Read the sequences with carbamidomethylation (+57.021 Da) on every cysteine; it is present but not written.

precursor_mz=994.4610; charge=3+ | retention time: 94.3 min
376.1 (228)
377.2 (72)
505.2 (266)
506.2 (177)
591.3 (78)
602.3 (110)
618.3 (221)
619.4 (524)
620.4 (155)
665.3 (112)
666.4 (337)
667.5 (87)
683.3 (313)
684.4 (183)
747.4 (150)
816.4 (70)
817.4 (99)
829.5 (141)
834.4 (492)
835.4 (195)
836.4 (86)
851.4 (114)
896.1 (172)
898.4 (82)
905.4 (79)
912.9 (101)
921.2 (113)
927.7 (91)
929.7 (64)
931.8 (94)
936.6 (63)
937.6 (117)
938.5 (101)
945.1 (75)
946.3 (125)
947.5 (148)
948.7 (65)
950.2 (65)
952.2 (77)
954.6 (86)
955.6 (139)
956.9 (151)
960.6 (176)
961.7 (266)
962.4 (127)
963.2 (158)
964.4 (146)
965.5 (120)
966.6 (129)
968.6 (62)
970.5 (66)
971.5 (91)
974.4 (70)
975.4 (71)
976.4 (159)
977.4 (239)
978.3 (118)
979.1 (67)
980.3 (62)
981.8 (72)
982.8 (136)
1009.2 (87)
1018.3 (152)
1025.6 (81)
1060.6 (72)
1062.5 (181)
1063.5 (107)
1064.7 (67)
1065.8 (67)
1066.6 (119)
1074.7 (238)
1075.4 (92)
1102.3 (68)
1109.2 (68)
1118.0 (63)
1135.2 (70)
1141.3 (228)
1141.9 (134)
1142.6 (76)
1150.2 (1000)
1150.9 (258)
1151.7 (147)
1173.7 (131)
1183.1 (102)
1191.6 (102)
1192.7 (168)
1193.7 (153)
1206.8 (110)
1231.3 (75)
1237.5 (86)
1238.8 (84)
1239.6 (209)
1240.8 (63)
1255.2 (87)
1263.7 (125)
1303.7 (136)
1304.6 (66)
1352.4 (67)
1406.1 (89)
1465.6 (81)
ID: QTLINIPALNDS(+79.97)DSEVEDISEIESNR [tentative] or QTLINIPALNDSDS(+79.97)EVEDISEIESNR [tentative]
The peaks do not settle the modification site.
Observed mass: 2980.361 Da
Peaks accounted for, assuming the first:
y20^2+: 1150.2
y7: 834.4
b6-NH3: 666.4
b6: 683.3
y4: 505.2
b19^2+: 1074.7
y3: 376.1
y5: 618.3
y7 M+1: 835.4
b6 M+1: 684.4
y9: 1062.5
b17^2+ or y17-H3PO4^2+: 960.6
b16^2+: 896.1
y6: 747.4
y8: 947.5
b23^2+: 1303.7
y22^2+: 1263.7
b8: 851.4
b6-H2O: 665.3
y21^2+: 1206.8
y9 M+1: 1063.5
y10: 1191.6
b6-NH3 M+1: 667.5
b19-H3PO4^2+: 1025.6
y3 M+1: 377.2
b10-H2O: 1060.6
y7-H2O: 816.4
a9: 936.6
b20^2+: 1118.0

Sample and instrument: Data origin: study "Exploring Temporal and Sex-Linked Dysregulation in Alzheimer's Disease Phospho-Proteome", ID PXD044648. Derived from Mus musculus. Experimental condition: material: hippocampus; time: 9 months of age; extract: TiO2-enriched phosphopeptides. Digestion: trypsin. Acquisition: CID on LTQ Orbitrap Elite. Expect fragment mass errors of up to 0.5 m/z.